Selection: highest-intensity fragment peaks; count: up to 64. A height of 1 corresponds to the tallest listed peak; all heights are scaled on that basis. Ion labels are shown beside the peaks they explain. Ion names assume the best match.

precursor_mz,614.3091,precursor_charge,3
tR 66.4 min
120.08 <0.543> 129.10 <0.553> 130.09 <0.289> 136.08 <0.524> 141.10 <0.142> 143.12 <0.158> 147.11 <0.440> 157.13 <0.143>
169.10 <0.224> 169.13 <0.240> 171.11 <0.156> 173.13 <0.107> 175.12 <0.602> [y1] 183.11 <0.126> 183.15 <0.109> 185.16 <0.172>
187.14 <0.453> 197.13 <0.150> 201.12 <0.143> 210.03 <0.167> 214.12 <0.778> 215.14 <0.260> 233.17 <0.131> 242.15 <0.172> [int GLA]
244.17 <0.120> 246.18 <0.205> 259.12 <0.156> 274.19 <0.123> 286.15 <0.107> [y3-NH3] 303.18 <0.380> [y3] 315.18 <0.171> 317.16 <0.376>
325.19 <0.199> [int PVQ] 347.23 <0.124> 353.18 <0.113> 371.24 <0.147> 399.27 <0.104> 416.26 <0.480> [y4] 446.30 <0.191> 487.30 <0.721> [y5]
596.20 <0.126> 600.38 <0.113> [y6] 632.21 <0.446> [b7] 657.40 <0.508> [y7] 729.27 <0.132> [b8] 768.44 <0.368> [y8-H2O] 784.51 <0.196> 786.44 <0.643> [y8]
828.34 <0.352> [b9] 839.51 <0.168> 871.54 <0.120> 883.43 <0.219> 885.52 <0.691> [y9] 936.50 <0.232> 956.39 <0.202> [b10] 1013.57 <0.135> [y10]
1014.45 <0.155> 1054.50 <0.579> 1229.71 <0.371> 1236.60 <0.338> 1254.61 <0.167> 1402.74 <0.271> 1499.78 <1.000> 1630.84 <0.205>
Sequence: DDGATGDPVQVT(+27.99)GLALGAR, very likely
PTMs: formylation on T12
Chemical formula: C76H125N23O30
Precursor error: +5.0 ppm
Bond coverage: 11 of 18
From protein: IPTL-CTERM protein sorting domain-containing protein (MELA_00855, A0A564ZIL9)
Location: 54-72
Taxon: Candidatus Methylomirabilis
Measured neutral mass: 1839.905 Da

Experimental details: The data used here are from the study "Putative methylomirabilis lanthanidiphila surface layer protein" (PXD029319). Organism of origin: Candidatus Methylomirabilis lanthanidiphila. Recorded for this sample: material: enriched S-layer patches from bioreactor enrichment culture; medium: nitrite mineral medium with methane; extract: S-layer enrichment (SDS boiling, ultracentrifugation). enzyme=trypsin. Measurements were performed with Q Exactive as the instrument.